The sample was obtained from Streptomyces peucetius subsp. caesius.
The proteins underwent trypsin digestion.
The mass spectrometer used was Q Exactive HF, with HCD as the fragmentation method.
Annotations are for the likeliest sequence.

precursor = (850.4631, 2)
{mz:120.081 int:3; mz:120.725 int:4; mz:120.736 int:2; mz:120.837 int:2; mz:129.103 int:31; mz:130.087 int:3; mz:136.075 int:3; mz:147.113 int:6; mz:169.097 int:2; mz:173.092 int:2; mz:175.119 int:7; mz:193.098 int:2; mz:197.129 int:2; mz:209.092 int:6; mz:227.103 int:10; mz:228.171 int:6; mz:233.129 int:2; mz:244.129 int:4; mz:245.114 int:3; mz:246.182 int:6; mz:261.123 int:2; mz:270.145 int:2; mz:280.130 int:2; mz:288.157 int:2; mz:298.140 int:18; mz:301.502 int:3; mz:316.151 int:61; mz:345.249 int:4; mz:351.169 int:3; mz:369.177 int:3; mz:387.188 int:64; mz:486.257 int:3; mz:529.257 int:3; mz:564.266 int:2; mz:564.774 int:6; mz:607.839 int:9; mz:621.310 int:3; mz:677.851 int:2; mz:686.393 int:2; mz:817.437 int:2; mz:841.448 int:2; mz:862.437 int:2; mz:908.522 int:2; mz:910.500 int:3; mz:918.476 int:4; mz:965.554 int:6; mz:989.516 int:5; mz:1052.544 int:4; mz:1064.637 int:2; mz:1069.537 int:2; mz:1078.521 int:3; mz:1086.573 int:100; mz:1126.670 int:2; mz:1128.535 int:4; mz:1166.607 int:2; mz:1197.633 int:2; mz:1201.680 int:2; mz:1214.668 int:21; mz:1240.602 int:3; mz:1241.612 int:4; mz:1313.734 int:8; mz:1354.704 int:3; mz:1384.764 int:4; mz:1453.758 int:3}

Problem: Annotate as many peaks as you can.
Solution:
175.119: y1 +R
686.393: y6
817.437: y7 +M
918.476: y8 +T
989.516: y9 +A
1086.573: y10 +P
1214.668: y11 +K
607.839: y11++
1313.734: y12 +V
1384.764: y13 +A
245.114: b2 +[+42.0106]-TT
316.151: b3 +A
387.188: b4 +A
486.257: b5 +V
1069.537: y10-NH3
1197.633: y11-NH3
227.103: b2-H2O
298.140: b3-H2O
369.177: b4-H2O
288.157: a3
841.448: p-H2O++
169.097: internal-PA
173.092: internal-TA
228.171: internal-VK
244.129: internal-TAA
270.145: internal-PAT

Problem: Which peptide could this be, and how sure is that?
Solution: [+42.0106]-TTAAVKPATMAQALQR [0.99]

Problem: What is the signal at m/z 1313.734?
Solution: The peak at m/z 1313.734 belongs to y12, i.e. the last 12 residues (VKPATMAQALQR), charge 1+.

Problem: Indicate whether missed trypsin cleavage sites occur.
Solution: No missed sites.

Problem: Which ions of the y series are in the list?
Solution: y1, y6, y7, y8, y9, y10, y11, y12 and y13.